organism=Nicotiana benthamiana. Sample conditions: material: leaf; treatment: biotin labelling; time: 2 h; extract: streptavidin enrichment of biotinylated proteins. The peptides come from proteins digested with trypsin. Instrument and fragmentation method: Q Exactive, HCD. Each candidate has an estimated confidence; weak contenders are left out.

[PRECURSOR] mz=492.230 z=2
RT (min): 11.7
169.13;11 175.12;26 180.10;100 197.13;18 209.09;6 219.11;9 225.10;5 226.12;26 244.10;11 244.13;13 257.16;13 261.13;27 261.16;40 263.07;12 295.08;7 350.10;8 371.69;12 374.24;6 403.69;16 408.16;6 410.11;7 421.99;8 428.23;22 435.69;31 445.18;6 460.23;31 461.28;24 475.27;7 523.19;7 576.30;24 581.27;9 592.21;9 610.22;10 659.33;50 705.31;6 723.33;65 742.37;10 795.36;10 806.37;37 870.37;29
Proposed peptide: LM[+15.9949]M[+15.9949]DSINK [99%]
Formula: C39H70N10O15S2
Cleavages seen: 6 of 7
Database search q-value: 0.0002
Observed mass: 982.445 Da
Stretches of unproven order: N7-K8
Identified fragments: y2 261.16, y3 374.24, y4 461.28, y5 576.30, y6 723.33, y7 870.37, y7^2 435.69, b2 261.13, b3 408.16, b4 523.19, b5 610.22, y2-17 244.13, y6-64 659.33, y6-18 705.31, y7-64 806.37, y7-64^2 403.69, b2-64 197.13, b5-18 592.21, precursor-64^2 460.23, internal-M[+15.9949]DS 350.10, internal-M[+15.9949]M[+15.9949]D 410.11